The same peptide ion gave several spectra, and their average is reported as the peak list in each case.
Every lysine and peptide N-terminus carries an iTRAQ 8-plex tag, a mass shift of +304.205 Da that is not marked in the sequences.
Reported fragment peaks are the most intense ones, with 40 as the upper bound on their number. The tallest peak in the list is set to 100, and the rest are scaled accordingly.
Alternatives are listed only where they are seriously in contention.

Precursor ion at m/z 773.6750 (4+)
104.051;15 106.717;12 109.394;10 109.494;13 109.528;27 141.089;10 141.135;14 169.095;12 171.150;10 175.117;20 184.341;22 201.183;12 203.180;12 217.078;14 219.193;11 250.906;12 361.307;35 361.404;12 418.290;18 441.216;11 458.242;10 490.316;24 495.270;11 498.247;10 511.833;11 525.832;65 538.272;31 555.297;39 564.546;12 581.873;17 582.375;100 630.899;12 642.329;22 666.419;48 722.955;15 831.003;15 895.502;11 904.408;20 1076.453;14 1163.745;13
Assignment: LKEALPALTDELIGDMMSPPWR [99%]
Molecular formula: C125[13C]14H227N33[15N]2O39S2
Calculated mass: 3090.6707 Da
Explained intensity: 67%
Taxon: Arabidopsis thaliana
Order not shown by the fragments: K2-E3, T9-D10, G14-D15, P20-W21
Ions assigned: immonium M 104.051, PA internal 169.095, y1 175.117, TD internal 217.078, b1 418.290, y3-NH3 441.216, y3 458.242, b3^2+ 490.316, PALTD internal 498.247, b4^2+ 525.832, y4-NH3 538.272, y4 555.297, b5^2+ 582.375, b6^2+ 630.899, y5 642.329, b7^2+ 666.419, b8^2+ 722.955, b10^2+ 831.003, b11^2+ 895.502, y7 904.408, y9 1076.453, b5 1163.745

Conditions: Biological source: Arabidopsis thaliana. Peptide fragmentation: HCD.